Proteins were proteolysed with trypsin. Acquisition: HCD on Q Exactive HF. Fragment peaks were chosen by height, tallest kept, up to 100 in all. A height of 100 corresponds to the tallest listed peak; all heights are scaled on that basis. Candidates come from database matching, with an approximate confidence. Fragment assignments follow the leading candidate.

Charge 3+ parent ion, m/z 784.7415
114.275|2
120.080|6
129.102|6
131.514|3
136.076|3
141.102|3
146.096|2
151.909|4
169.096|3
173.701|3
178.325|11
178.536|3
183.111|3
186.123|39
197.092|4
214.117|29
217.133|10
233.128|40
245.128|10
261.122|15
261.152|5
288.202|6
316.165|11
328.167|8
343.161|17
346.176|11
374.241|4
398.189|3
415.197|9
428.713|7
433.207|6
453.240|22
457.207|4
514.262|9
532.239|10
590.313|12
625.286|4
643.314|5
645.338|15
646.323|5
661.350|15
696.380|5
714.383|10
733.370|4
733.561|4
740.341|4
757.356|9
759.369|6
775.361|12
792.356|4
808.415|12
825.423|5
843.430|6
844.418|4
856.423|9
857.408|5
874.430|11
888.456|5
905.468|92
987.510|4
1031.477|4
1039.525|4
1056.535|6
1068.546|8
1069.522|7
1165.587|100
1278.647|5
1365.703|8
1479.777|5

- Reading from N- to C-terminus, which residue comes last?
  Lysine, symbol K.

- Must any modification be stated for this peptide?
  None.

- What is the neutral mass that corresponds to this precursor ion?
  In daltons, 2351.203, from (m/z − 1.00728) × 3.

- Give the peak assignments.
  261.152 is y2 +NK | 374.241 is y3 +I | 590.313 is y5 +SE | 661.350 is y6 +A | 808.415 is y7 +F | 905.468 is y8 +P | 453.240 is y8^2+ | 1068.546 is y9 +Y | 1165.587 is y10 +P | 1365.703 is y12 +SL | 214.117 is b2 +NV | 343.161 is b3 +E | 775.361 is b7 | 874.430 is b8 +V | 987.510 is b9 +L | 129.102 is y1-H2O | 888.456 is y8-NH3 | 197.092 is b2-NH3 | 757.356 is b7-H2O | 856.423 is b8-H2O | 857.408 is b8-NH3 | 1056.535 is b10-H2O | 186.123 is a2 | 217.133 is internal-PF-CO | 233.128 is internal-PY-CO | 245.128 is internal-PF | 261.122 is internal-PY | 316.165 is internal-PFA | 328.167 is internal-PFT-H2O | 346.176 is internal-PFT | 433.207 is internal-PFTS | 532.239 is internal-PFASE | 120.080 is immonium F | 136.076 is immonium Y

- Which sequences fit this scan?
  NVEPFTSVLSLPYPFASEINK
How sure: firm, 99%

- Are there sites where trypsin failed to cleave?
  No, none.

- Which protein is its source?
  Large ribosomal subunit protein uL1m (MRPL1, Q9BYD6), residues 136 to 156.